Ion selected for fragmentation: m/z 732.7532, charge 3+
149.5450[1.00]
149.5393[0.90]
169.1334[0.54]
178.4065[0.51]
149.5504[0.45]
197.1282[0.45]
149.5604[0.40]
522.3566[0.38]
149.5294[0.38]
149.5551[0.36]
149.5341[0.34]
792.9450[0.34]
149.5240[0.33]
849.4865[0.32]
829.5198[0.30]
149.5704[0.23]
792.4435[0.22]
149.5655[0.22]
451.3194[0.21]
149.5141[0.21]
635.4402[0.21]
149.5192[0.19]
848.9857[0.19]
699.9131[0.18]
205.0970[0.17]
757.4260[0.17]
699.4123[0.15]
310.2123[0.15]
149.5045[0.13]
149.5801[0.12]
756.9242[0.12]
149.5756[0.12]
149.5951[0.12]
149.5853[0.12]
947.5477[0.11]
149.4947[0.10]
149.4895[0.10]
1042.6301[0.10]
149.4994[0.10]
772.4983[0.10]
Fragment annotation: b2 205.0970, y1 451.3194, y2 522.3566, y3 635.4402, y11^2 699.4123, y11^2+i 699.9131, y12^2 756.9242, y12^2+i 757.4260, y4 772.4983, y13^2 792.4435, y13^2+i 792.9450, y5 829.5198, y14^2 848.9857, y14^2+i 849.4865, y7 1042.6301
Proposed peptides: {"FGVPVIADGGIQNVGHIAK[+304.2071]": "99%"}
Modifications: a TMTpro tag on K19
Calculated mass: 2195.2387 Da
Precursor mass error: -0.4 ppm
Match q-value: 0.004
Taxon: Homo sapiens
Neutral mass: 2195.238 Da

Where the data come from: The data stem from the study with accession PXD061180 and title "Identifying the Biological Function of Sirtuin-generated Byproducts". Material from Homo sapiens was analysed. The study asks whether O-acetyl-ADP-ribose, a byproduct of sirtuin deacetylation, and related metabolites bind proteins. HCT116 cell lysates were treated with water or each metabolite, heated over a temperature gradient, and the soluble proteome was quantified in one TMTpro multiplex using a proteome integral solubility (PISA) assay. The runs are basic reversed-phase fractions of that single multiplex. Sample details: strain: HCT116; material: cell lysate; extract: soluble fraction after 48-58 °C heat gradient; multiplexed treatments: water control, O-acetyl-ADP-ribose, ADP-ribose, nicotinamide, NAD, AMP (1 mM each). The proteins were cleaved with trypsin. For these measurements the instrument was Orbitrap Fusion Lumos and fragmentation was done by HCD.